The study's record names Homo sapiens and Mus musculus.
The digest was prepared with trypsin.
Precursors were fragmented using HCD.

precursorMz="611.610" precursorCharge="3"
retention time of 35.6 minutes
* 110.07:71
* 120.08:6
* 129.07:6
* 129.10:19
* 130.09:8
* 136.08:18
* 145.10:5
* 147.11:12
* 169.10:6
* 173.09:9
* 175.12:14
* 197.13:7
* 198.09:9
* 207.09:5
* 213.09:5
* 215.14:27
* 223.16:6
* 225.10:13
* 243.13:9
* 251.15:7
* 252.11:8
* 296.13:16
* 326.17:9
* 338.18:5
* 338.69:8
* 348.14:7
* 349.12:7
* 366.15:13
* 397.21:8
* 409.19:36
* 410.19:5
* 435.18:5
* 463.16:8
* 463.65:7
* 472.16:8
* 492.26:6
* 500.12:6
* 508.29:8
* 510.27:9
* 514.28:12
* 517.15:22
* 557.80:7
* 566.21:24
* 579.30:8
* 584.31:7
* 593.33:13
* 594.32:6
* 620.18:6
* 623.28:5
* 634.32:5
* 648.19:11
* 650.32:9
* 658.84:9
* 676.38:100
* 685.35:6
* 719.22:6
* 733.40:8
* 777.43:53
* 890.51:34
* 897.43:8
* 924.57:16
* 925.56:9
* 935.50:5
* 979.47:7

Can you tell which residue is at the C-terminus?
Arginine, written R.

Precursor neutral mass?
Neutral mass: 1831.808 Da; formula: (m/z − 1.00728) × 3.

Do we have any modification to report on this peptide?
Yes, this peptide carries trioxidation on C4.

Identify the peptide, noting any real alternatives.
HNNC[Trioxidation]MASHLTPAVYAR (0.90)

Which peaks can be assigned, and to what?
y1 at 175.12, y4 at 508.29, y6 at 676.38, y6++ at 338.69, y7 at 777.43, y8 at 890.51, y9++ at 514.28, y10++ at 557.80, y11++ at 593.33, y12++ at 658.84, b2 at 252.11, b3 at 366.15, b4 at 517.15, b5 at 648.19, b6 at 719.22, b8++ at 472.16, y11-H2O++ at 584.31, b3-H2O at 348.14, b3-NH3 at 349.12, b4-NH3 at 500.12, b8-H2O++ at 463.16, b8-NH3++ at 463.65, internal PA at 169.10, internal LT-H2O at 197.13, internal SH-H2O at 207.09, internal LT at 215.14, internal HL-CO at 223.16, internal SH at 225.10, internal HL at 251.15, internal ASH at 296.13, internal SHL at 338.18, Imm-H at 110.07, Imm-Y at 136.08

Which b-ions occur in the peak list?
b2, b3, b4, b5, b6 and b8.

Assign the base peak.
The identity of the m/z 676.38 peak is y6: the last 6 residues (PAVYAR), charge 1+.